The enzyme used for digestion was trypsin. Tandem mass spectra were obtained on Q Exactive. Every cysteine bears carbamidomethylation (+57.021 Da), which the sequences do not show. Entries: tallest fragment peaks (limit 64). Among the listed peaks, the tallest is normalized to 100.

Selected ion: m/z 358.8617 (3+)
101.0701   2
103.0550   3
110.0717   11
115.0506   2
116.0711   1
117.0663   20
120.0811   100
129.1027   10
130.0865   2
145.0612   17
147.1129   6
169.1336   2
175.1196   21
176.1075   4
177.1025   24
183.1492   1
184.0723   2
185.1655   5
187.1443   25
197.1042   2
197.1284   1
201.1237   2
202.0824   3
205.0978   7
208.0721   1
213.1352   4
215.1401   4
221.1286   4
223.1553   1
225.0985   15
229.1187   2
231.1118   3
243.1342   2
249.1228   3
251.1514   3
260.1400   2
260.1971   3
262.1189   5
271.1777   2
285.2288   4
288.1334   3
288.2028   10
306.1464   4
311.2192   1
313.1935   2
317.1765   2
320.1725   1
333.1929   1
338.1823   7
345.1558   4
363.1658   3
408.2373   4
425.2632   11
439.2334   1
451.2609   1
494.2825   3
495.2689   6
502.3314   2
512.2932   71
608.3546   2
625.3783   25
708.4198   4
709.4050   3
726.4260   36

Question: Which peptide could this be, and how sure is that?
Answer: SGGFTISHLR (almost certain)

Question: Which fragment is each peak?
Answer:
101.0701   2 unassigned
103.0550   3 unassigned
110.0717   11 imm. H
115.0506   2 int GG
116.0711   1 unassigned
117.0663   20 a2
120.0811   100 imm. F
129.1027   10 unassigned
130.0865   2 unassigned
145.0612   17 b2
147.1129   6 unassigned
169.1336   2 unassigned
175.1196   21 y1
176.1075   4 unassigned
177.1025   24 int GF-CO
183.1492   1 unassigned
184.0723   2 b3-H2O
185.1655   5 unassigned
187.1443   25 int TI-CO
197.1042   2 int SH-CO
197.1284   1 int TI-H2O
201.1237   2 int IS
202.0824   3 b3
205.0978   7 int GF
208.0721   1 unassigned
213.1352   4 y3(2+)
215.1401   4 int TI
221.1286   4 int FT-CO
223.1553   1 int HL-CO
225.0985   15 int SH
229.1187   2 unassigned
231.1118   3 int FT-H2O
243.1342   2 unassigned
249.1228   3 int FT
251.1514   3 int HL
260.1400   2 unassigned
260.1971   3 unassigned
262.1189   5 int GGF
271.1777   2 y2-NH3
285.2288   4 unassigned
288.1334   3 int GFT-H2O
288.2028   10 y2
306.1464   4 int GFT
311.2192   1 unassigned
313.1935   2 y5(2+)
317.1765   2 unassigned
320.1725   1 int ISH-H2O
333.1929   1 unassigned
338.1823   7 int ISH
345.1558   4 unassigned
363.1658   3 int GGFT
408.2373   4 y3-NH3
425.2632   11 y3
439.2334   1 int TISH
451.2609   1 unassigned
494.2825   3 y4-H2O
495.2689   6 y4-NH3
502.3314   2 unassigned
512.2932   71 y4
608.3546   2 y5-NH3
625.3783   25 y5
708.4198   4 y6-H2O
709.4050   3 y6-NH3
726.4260   36 y6